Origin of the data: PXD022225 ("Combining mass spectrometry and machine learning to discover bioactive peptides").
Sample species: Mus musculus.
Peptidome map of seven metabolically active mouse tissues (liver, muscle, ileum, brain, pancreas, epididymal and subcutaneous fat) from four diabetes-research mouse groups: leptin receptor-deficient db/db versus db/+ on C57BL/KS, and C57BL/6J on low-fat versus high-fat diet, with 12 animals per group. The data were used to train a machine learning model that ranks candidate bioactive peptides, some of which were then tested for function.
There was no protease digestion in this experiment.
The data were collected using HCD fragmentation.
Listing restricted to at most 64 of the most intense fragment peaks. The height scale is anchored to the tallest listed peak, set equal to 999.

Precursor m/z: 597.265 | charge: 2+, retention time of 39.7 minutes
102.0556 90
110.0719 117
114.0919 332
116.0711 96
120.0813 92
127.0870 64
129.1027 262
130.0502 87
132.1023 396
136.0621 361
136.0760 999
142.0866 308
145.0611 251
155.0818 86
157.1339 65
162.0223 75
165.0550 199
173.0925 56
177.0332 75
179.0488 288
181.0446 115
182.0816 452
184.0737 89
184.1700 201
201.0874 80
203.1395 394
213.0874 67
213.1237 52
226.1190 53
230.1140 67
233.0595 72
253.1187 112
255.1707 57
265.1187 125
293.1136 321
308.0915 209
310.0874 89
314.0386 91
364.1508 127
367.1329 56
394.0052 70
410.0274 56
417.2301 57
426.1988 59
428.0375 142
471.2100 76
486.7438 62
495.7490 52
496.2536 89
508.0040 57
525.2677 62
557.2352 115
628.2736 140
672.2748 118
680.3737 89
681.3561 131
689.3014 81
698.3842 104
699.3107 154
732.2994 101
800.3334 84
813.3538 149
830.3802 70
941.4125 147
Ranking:
* [+42.0106]-VDYHAANQAY [99%]
Modifications: acetylation on the N-terminus
Chemical formula: C53H72N14O18
Theoretical neutral mass: 1192.5149 Da
Intensity explained: 34%
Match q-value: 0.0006
From protein: Alpha-actinin-4 (Actn4, P57780)
Residues: 2-11
Measured neutral mass: 1192.515 Da
Order not shown by the fragments: D2-H4
Labelled peaks: 110.07 is Imm-H, 114.09 is a(1), 136.08 is Imm-Y, 142.09 is b(1), 182.08 is y(1), 253.12 is y(2), 364.15 is y(3)-NH3, 471.21 is b(8)^2+, 557.24 is b(4), 628.27 is b(5), 699.31 is b(6), 813.35 is b(7), 941.41 is b(8)